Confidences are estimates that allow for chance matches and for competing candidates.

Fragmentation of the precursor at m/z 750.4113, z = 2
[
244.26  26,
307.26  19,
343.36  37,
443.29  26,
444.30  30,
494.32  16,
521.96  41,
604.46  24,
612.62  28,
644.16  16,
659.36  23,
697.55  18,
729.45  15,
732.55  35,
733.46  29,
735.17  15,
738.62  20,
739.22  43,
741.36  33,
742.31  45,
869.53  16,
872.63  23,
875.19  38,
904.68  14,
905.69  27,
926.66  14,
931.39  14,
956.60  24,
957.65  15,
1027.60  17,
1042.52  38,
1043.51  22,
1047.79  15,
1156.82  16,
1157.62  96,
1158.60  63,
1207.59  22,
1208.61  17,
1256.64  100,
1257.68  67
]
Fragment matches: y2 (244.26), y3 (343.36), y6 (697.55), p-18(2+) (741.36), p-17(2+) (742.31), b8 (931.39), y8 (956.60), y8+i (957.65), y9 (1027.60), y10 (1156.82), b10 (1157.62), b10+i (1158.60), b11 (1256.64), b11+i (1257.68)
Peptide call: TLEEAC(cam)VQLLVPK (prob. 0.99)
Modifications: carbamidomethylation on C6; Elemental formula: C66H114N16O21S; Theoretical neutral mass: 1498.8065 Da; Matched intensity: 48%; Cleavages seen: 7 of 12; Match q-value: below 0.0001

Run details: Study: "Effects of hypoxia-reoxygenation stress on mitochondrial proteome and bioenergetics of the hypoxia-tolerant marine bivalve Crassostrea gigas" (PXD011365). Derived from Magallana gigas. For digestion, trypsin was used. Low-resolution MS/MS; allow 0.5 m/z on fragment masses.